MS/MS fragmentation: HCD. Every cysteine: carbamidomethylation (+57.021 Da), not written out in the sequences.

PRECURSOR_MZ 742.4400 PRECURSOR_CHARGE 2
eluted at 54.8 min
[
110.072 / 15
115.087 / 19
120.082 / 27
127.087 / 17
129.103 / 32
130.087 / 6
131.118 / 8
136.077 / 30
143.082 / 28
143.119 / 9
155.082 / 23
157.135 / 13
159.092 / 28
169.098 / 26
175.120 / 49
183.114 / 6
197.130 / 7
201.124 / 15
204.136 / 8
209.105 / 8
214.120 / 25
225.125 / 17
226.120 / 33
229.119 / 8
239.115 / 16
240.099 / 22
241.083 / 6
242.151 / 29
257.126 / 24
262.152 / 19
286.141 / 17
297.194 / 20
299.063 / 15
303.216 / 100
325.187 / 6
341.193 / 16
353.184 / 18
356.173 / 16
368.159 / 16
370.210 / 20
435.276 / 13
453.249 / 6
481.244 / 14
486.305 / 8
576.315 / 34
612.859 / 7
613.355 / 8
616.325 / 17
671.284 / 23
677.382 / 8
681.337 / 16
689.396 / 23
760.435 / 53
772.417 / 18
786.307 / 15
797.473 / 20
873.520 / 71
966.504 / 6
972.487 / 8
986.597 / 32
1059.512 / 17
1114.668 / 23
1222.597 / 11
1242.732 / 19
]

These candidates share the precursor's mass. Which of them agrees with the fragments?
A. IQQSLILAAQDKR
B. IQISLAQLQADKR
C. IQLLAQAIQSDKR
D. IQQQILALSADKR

Best fit: D

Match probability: 99%
Peak assignments: 175.120 is y1; 183.114 is internal LS-H2O; 201.124 is internal LS; 225.125 is b2-NH3; 242.151 is b2; 257.126 is internal QQ; 303.216 is y2; 353.184 is b3-NH3; 370.210 is b3; 481.244 is b4-NH3; 576.315 is y5; 612.859 is y11-H2O++; 613.355 is y11-NH3++; 677.382 is y12-NH3++; 689.396 is y6; 760.435 is y7; 873.520 is y8; 986.597 is y9; 1114.668 is y10; 1242.732 is y11